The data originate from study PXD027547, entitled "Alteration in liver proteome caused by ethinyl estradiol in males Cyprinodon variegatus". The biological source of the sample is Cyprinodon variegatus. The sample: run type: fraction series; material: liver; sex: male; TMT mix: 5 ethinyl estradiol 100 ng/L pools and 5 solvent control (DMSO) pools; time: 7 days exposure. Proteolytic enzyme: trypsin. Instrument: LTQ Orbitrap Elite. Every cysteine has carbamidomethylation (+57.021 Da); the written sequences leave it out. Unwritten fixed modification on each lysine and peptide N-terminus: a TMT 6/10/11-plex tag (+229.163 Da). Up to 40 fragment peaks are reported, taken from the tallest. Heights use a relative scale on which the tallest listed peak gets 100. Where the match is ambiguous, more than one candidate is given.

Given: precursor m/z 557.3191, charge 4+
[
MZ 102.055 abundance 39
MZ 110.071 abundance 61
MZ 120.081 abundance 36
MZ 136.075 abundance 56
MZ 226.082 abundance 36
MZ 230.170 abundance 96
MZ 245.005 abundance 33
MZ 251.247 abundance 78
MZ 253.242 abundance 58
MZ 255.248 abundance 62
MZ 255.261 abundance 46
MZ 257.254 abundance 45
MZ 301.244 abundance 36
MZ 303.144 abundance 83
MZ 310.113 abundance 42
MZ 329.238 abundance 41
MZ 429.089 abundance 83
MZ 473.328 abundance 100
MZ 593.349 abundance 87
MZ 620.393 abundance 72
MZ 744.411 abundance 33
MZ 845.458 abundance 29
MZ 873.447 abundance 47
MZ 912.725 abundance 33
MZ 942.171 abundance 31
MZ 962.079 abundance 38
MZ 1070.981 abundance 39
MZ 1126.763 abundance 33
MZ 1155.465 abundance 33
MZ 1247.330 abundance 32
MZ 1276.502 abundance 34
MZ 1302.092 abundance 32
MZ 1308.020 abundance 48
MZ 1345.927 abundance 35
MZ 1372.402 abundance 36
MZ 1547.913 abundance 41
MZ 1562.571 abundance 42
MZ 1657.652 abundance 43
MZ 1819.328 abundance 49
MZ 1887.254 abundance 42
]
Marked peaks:
immonium E: 102.06
immonium H: 110.07
immonium F: 120.08
intact tag: 230.17
a1: 301.24
int GDH: 310.11
b1: 329.24
y2: 473.33
y3: 620.39
b5: 744.41
a6: 845.46
b6: 873.45
Proposed sequence: VTAENEIVVGDHLFPK, fairly confident
Mass error: +0.5 ppm
Matched intensity: 33%
Order taken from the database: T2-N5, I7-L13, P15-K16